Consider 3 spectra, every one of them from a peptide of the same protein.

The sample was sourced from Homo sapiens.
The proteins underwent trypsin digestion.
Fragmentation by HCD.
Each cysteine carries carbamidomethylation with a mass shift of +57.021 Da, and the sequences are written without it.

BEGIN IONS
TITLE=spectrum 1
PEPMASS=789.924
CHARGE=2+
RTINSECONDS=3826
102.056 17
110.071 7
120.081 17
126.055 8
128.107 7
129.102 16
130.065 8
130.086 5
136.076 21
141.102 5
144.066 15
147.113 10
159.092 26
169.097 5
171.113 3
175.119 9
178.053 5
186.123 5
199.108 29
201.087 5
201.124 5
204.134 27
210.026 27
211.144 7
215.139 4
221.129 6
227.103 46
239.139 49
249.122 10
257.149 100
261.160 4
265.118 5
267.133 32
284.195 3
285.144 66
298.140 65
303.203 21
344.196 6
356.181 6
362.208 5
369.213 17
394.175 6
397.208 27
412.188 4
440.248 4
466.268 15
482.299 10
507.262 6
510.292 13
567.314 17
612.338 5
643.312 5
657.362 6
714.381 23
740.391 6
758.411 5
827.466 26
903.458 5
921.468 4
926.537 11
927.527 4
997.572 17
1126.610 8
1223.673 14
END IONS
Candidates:
- (ac)-ELAPEAVLFTYVGK: 0.99
Assignments: 147.113 is y1; 204.134 is y2; 303.203 is y3; 466.268 is y4; 567.314 is y5; 714.381 is y6; 827.466 is y7; 926.537 is y8; 997.572 is y9; 1126.610 is y10; 1223.673 is y11; 612.338 is y11(2+); 285.144 is b2; 356.181 is b3; 129.102 is y1-H2O; 130.086 is y1-NH3; 186.123 is y2-H2O; 267.133 is b2-H2O; 144.066 is a1; 257.149 is a2; 141.102 is internal AP-CO; 169.097 is internal AP; 171.113 is internal AV; 199.108 is internal PE-CO; 201.087 is internal EA; 221.129 is internal FT-CO; 227.103 is internal PE; 249.122 is internal FT; 261.160 is internal LF; 265.118 is internal TY; 284.195 is internal AVL; 298.140 is internal APE; 344.196 is internal LFT-H2O; 362.208 is internal LFT; 394.175 is internal FTY-H2O; 397.208 is internal PEAV; 412.188 is internal FTY; 510.292 is internal PEAVL; 657.362 is internal PEAVLF; 102.056 is imm(E); 120.081 is imm(F); 136.076 is imm(Y)

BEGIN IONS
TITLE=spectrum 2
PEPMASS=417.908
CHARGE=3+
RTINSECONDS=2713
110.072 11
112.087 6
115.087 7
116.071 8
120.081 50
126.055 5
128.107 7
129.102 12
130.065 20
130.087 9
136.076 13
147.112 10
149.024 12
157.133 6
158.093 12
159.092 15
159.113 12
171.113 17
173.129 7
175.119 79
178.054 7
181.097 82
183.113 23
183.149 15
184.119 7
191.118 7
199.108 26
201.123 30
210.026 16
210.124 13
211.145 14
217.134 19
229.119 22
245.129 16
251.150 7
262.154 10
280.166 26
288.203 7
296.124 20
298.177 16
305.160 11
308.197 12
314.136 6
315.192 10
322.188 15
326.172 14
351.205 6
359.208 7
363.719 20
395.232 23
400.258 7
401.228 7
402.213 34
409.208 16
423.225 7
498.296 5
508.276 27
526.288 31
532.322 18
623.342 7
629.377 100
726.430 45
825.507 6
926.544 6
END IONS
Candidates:
- LDPTVPPLPFR: 0.99
Assignments: 175.119 is y1; 322.188 is y2; 210.124 is y3(2+); 532.322 is y4; 629.377 is y5; 315.192 is y5(2+); 726.430 is y6; 363.719 is y6(2+); 825.507 is y7; 926.544 is y8; 229.119 is b2; 326.172 is b3; 526.288 is b5; 623.342 is b6; 158.093 is y1-NH3; 305.160 is y2-NH3; 401.228 is y3-H2O; 402.213 is y3-NH3; 409.208 is b4-H2O; 508.276 is b5-H2O; 201.123 is a2; 298.177 is a3; 498.296 is a5; 171.113 is internal PT-CO; 181.097 is internal PT-H2O; 183.149 is internal PL-CO; 199.108 is internal PT; 211.145 is internal PL; 217.134 is internal PF-CO; 245.129 is internal PF; 296.124 is internal DPT-H2O; 308.197 is internal PPL; 314.136 is internal DPT; 395.232 is internal PTVP; 112.087 is imm(R-NH3); 120.081 is imm(F)

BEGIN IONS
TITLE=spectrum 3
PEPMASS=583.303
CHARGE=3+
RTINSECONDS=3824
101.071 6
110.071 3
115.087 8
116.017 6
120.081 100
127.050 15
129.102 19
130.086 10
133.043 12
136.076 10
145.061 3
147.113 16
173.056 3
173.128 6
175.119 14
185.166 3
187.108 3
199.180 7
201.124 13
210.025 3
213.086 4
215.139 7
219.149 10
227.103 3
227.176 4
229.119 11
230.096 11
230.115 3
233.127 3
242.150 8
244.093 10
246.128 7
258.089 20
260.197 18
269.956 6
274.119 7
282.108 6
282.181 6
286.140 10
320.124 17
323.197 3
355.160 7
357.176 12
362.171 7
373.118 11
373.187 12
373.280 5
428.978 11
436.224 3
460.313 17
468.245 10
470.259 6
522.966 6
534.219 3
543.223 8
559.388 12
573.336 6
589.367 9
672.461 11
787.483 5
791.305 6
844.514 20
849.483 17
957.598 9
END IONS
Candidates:
- GDFVDPCLGDLVSILK: 0.99
Assignments: 147.113 is y1; 260.197 is y2; 373.280 is y3; 460.313 is y4; 559.388 is y5; 672.461 is y6; 787.483 is y7; 844.514 is y8; 957.598 is y9; 173.056 is b2; 320.124 is b3; 534.219 is b5; 791.305 is b7; 129.102 is y1-H2O; 130.086 is y1-NH3; 145.061 is a2; 286.140 is internal LGD; 362.171 is internal DFV; 373.118 is internal DPC; 543.223 is internal PCLGD; 120.081 is imm(F); 133.043 is imm(C(cam))

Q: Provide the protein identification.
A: Fatty-acid amide hydrolase 1 (FAAH, O00519).

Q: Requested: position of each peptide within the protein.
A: ELAPEAVLFTYVGK (90-103), LDPTVPPLPFR (305-315), GDFVDPCLGDLVSILK (394-409).

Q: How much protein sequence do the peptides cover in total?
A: 41 out of 579 residues (7%).